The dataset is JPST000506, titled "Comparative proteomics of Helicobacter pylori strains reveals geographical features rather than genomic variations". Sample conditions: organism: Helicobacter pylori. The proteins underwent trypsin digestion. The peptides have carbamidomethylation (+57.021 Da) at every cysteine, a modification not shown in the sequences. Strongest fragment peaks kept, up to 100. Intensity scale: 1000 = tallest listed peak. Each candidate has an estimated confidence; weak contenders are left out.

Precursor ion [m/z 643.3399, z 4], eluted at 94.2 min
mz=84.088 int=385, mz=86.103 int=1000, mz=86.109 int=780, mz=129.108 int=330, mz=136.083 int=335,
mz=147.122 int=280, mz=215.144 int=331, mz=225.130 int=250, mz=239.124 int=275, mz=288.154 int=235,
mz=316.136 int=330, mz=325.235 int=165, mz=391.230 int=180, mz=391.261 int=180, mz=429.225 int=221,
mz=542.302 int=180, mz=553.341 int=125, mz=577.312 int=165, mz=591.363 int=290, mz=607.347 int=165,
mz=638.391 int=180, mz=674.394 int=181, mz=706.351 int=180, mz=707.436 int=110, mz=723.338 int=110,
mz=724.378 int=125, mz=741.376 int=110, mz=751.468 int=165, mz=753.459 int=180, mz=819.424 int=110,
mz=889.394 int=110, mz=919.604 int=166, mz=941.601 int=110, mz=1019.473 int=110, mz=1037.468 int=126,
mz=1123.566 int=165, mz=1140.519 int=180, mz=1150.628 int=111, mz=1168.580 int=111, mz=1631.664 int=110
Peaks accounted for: y3 +MIK (391.230), y4 +W (577.312), y5 +E (706.351), b10 (1168.580)
Call: LQVEHTISEMVSGLNLIEWMIK, low, 60%; something unlisted, low, 40%
Neutral mass: 2569.330 Da